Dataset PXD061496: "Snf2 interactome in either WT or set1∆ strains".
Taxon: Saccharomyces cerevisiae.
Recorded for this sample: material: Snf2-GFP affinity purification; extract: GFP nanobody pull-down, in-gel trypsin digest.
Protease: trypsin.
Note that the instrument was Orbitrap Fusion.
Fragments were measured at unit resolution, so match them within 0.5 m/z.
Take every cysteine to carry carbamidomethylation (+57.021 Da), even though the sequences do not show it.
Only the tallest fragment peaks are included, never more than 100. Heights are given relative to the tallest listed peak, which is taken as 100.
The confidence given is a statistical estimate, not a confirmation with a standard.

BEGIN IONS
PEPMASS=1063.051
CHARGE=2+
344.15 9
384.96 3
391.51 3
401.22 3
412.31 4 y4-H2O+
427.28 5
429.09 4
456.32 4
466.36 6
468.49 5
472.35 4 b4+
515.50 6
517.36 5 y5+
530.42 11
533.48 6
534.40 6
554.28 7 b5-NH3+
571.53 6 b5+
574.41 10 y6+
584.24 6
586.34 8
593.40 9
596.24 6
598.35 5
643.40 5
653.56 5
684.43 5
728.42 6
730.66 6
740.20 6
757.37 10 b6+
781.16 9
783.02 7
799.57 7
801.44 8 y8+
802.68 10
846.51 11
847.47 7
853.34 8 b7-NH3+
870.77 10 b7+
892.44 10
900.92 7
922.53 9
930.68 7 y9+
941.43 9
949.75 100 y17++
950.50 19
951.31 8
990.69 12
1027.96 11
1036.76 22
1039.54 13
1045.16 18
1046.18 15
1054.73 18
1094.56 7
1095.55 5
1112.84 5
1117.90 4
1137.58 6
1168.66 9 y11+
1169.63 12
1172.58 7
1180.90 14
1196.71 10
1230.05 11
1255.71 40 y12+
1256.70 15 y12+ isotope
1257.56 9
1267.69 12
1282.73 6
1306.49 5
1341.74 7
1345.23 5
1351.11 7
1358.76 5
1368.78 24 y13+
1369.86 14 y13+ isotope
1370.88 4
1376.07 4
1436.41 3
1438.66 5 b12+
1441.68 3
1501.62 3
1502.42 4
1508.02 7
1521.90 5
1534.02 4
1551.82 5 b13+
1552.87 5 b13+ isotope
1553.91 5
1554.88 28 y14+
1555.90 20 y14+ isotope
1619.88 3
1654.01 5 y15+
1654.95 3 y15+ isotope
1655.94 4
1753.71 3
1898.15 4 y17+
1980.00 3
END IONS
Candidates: {"NLPFVWLSSEENIGSGLLK and a sodium ion in place of a proton (+21.982 Da), position not fixed by the fragments": 0.90}
Protein match: SWI/SNF chromatin-remodeling complex subunit SWI1 (SWI1, P09547)
Position in protein: 1188-1206
Species: Saccharomyces cerevisiae
Observed mass: 2124.087 Da